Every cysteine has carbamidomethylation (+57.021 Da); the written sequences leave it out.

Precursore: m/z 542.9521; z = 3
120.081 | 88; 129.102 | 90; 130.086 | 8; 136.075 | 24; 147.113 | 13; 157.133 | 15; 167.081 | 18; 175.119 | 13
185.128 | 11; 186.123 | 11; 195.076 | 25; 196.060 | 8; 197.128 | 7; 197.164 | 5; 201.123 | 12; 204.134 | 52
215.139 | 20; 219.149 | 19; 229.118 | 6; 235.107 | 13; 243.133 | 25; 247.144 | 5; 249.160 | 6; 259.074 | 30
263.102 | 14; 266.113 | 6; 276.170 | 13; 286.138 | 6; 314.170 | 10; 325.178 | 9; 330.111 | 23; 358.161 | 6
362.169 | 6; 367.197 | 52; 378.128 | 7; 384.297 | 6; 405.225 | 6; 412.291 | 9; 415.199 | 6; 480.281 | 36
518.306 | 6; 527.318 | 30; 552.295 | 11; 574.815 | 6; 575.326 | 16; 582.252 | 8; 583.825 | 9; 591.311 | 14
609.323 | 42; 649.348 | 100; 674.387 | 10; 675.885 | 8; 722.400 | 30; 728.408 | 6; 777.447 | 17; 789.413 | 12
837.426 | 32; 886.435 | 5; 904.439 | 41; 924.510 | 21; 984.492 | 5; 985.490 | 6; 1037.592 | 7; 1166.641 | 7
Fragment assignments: 120.081 imm F, 175.119 y1, 259.074 b2-H2O, 314.170 int AIE, 325.178 y5^2, 330.111 b3-H2O, 405.225 y3, 552.295 y4, 574.815 y9-H2O^2, 583.825 y9^2, 649.348 y5, 675.885 y11^2, 777.447 y6, 924.510 y7, 1037.592 y8, 1166.641 y9
Interpretation: EM(+15.99)AIELFKPFVMR (confidence 0.99)
Share of listed intensity explained: 31% | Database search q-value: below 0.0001 | Taxon: Streptococcus mutans | Precursor neutral mass: 1625.834 Da | Residues the ladder does not order: E1-M2, A3-I4, V11-M12
Probable co-eluting peptide: KLGIDFDDLELYGK, 3+, precursor 542.62. Ions: 147.113 y1, 204.134 y2, 367.197 y3, 412.291 b4, 480.281 y4, 527.318 b5, 609.323 y5, 674.387 b6, 789.413 b7, 904.439 b8

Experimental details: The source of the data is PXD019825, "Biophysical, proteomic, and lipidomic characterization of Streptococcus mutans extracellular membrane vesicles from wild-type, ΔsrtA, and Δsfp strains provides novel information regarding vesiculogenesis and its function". This one is from Streptococcus mutans serotype C. Conditions of this sample: material: cytoplasmic membrane; medium: Terleckyj defined medium; genotype: wild type. The digestion used trypsin. Spectrometer: Q Exactive HF.